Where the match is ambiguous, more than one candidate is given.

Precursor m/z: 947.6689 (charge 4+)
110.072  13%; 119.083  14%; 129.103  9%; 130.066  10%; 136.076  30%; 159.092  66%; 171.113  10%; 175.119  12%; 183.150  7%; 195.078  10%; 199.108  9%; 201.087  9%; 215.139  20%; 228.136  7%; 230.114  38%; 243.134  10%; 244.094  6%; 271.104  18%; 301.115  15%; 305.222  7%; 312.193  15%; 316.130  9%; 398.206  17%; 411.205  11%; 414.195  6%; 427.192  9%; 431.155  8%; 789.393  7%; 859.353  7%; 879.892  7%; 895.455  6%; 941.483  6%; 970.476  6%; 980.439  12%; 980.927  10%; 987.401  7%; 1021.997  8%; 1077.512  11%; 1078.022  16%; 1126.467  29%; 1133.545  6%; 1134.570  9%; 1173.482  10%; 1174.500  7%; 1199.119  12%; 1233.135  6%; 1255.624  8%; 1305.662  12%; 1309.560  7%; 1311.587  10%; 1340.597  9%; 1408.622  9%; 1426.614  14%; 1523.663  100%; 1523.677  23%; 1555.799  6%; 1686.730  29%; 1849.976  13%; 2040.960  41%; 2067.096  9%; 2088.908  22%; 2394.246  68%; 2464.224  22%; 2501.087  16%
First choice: EIWEDGEQWIGDQLETTAYPN(+0.98)GKPDLSEGEQHD - fairly high, 90%
Chemical formula: C164H235N41O63
Calculated mass: 3786.6445 Da
Precursor mass error: +0.5 ppm
Matched intensity: 47%
Bond coverage: 12 of 32
Organism: Bacillus subtilis
Fragment matches:
- y14, 1523.663
- W immonium, 159.092
- Y immonium, 136.076
- y15, 1686.730
- y10, 1126.467
- y19, 2088.908
- a2, 215.139
- y2, 271.104
- int. PN(+0.98)GK, 398.206
- int. GDQ, 301.115
- y13, 1426.614
- H immonium, 110.072
- y18(2+), 980.439
- b3-18, 411.205
- b2, 243.134
- int. IG, 171.113
- y12, 1311.587
- b9, 1173.482
- int. WE, 316.130
- int. WED, 431.155
- b8, 987.401
- b7, 859.353
- int. DQ, 244.094

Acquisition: Species sampled: Bacillus subtilis subsp. subtilis str. 168. Recorded for this sample: strain: 168. The peptides come from proteins digested with trypsin. These spectra were measured on Q Exactive.